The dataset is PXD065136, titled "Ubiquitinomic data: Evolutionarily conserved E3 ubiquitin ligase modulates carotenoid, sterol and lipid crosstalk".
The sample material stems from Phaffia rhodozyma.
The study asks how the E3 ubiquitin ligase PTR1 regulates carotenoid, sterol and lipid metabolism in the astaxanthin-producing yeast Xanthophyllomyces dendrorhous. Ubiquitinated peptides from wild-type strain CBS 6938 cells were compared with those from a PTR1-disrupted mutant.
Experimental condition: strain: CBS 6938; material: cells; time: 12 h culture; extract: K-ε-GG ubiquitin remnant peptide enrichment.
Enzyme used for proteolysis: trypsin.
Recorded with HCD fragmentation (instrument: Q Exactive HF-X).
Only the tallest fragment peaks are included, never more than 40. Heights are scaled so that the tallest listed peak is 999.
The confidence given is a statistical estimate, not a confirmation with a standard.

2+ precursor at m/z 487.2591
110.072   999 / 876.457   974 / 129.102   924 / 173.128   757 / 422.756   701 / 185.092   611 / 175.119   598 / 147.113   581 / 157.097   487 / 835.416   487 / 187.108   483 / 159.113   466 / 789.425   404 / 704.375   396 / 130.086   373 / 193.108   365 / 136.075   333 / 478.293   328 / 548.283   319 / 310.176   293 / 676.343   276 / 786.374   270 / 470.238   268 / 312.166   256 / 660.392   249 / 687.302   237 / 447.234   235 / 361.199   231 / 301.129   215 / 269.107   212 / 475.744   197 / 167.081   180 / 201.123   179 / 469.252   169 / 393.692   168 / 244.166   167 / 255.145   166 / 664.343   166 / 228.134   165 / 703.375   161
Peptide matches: {"PSIQTHYK": "99%"}
Formula: C44H68N12O13
Intensity explained: 55%
Cleavages seen: 7 of 7
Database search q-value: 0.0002
Protein match: Aldo-keto reductase (A0A0F7SLC7)
Location: 2-9
Neutral mass: 972.504 Da
Order not shown by the fragments: none
Fragment assignments: H immonium 110.072; y1-18 129.102; y1-17 130.086; Y immonium 136.075; y1 147.113; a2 157.097; b2-18 167.081; internal SI-28 173.128; b2 185.092; internal SI 201.123; internal HY 301.129; y2 310.176; y3 447.234; y4 548.283; b6 664.343; y5 676.343; y6 789.425; y7 876.457